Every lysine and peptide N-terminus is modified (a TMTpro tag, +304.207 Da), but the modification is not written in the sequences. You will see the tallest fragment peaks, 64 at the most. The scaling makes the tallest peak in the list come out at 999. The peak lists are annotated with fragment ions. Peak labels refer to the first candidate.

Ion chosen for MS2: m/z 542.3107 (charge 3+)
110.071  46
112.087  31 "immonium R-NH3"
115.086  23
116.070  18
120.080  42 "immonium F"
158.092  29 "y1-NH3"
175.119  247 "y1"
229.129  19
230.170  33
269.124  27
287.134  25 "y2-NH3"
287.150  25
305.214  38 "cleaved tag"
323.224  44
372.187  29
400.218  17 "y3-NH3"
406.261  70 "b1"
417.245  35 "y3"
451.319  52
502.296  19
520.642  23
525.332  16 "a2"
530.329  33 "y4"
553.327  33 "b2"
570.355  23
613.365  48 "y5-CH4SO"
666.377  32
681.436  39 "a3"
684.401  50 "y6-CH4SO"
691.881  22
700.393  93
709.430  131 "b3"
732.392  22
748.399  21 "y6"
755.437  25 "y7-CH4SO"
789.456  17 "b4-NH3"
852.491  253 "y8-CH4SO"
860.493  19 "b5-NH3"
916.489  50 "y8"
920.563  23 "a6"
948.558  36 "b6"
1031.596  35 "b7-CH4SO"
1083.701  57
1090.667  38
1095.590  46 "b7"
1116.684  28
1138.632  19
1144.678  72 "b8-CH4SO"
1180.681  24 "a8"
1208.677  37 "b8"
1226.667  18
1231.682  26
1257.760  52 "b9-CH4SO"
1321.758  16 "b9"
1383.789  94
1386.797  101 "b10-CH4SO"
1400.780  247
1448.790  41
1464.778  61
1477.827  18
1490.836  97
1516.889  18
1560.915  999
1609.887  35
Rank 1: TFRPAAM[Oxidation]LIER [99%]
Theoretical neutral mass: 1623.9091 Da
Mass error: +0.7 ppm
Share of listed intensity explained: 42%
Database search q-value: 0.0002
Taxon: Mus musculus
Observed mass: 1623.910 Da
Order taken from the database: P4-A5

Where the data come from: The biological material was derived from Mus musculus. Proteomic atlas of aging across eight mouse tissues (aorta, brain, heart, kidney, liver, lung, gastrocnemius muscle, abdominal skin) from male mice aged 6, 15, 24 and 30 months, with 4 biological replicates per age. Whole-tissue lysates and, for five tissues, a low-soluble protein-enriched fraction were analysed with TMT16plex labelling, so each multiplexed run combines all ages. Experimental condition: strain: C57BL/6J; genotype: wild type; mixed in run: ages 6, 15, 24 and 30 months. Cleavage enzyme: trypsin. Instrument used: Orbitrap Fusion Lumos.